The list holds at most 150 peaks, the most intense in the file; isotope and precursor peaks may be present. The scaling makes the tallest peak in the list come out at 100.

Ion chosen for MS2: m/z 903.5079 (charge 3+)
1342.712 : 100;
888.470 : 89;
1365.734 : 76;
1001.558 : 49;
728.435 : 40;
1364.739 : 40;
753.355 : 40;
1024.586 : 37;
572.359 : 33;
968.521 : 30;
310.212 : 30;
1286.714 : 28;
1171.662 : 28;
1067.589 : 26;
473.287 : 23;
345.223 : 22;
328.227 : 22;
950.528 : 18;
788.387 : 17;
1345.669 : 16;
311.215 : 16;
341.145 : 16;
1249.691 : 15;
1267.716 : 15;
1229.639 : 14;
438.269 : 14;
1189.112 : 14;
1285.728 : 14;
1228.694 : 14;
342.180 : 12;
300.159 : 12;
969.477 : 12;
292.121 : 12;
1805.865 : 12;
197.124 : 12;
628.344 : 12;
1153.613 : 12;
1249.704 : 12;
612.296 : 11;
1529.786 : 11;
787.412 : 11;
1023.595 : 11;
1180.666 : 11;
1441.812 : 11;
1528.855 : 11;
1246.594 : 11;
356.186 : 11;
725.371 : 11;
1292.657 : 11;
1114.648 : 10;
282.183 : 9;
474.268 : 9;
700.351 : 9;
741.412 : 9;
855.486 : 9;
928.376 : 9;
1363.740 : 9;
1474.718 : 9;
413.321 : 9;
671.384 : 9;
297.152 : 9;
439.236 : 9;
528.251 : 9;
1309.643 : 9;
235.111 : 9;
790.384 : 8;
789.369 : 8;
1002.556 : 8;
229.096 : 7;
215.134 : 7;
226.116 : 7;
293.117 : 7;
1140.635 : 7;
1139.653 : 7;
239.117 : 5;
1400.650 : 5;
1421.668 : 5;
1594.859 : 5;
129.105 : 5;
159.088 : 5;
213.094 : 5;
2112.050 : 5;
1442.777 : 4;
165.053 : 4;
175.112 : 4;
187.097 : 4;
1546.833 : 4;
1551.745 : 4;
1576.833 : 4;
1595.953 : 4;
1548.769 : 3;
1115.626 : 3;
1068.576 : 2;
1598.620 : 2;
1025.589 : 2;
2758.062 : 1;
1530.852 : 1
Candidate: ETLSAKPGAIVLSVGGGGLLC(cam)GVVQGLR
Match confidence: 0.99
Not ruled out: -
Mods: carbamidomethylation on C21
Theoretical neutral mass: 2707.5055 Da
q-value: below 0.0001
Order not fixed by the main ion series: E1-S4, A5-V11, G22-V23, G26-R28
Ion assignments:
y3: 345.22
int(PGAIV): 438.27
y4: 473.29
y5: 572.36
y7: 728.44
y8: 888.47
b10-H2O: 950.53
y9: 1001.56
y9 13C: 1002.56
b11: 1067.59
y10: 1114.65
y24++: 1139.65
y11: 1171.66
y12: 1228.69
b13-H2O: 1249.70
b13: 1267.72
y13: 1285.73
y14: 1342.71
y15: 1441.81
y16: 1528.86
b18: 1594.86

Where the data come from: Proteolysis: trypsin.